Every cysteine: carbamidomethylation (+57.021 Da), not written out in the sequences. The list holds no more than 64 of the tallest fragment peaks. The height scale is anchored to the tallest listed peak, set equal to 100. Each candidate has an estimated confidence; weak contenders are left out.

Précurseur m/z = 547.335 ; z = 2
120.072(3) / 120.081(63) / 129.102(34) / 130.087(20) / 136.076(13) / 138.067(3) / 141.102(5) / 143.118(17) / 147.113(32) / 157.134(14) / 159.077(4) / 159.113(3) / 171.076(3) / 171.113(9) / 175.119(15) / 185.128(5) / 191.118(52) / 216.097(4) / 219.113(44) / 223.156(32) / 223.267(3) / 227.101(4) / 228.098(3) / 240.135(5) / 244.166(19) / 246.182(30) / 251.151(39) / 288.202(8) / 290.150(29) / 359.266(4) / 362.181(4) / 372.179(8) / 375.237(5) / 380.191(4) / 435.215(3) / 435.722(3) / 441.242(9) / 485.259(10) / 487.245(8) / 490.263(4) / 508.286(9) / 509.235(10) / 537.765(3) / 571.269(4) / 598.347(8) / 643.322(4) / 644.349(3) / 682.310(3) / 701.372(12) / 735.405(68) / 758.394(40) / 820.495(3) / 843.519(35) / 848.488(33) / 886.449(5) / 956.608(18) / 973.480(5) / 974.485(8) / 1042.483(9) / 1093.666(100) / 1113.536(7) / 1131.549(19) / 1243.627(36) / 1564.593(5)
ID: HLEEILIVK
Confidence: almost certain, 99%
Monoisotopic mass: 1092.6543 Da
Matched intensity: 47%
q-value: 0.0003
Precursor neutral mass: 1092.655 Da
Residues whose order the peaks leave open: none
Fragment ions:
- 129.102: y1-H2O
- 130.087: y1-NH3
- 147.113: y1
- 223.156: a2
- 246.182: y2
- 251.151: b2
- 359.266: y3
- 362.181: b3-H2O
- 372.179: int(LEE)
- 380.191: b3
- 485.259: int(LEEI)
- 509.235: b4
- 735.405: b6
- 820.495: a7
- 843.519: y7
- 848.488: b7
- 956.608: y8
- 1093.666: p

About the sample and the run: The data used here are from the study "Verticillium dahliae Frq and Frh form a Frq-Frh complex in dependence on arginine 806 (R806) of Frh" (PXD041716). The analysed material came from Verticillium dahliae JR2. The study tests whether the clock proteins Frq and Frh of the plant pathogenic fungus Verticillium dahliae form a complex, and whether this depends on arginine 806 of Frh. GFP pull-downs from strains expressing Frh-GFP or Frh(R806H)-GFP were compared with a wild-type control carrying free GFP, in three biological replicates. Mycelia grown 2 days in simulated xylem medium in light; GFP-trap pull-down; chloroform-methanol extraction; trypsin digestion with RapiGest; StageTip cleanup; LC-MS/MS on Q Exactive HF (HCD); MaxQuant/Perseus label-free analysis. Experimental condition: strain: JR2; material: mycelium; medium: simulated xylem medium; time: 2 days; extract: GFP pull-down eluate. Peptides were generated by digestion with trypsin. Acquired on Q Exactive HF. Where isotope peaks gave a fragment's charge, it was converted to its singly charged m/z.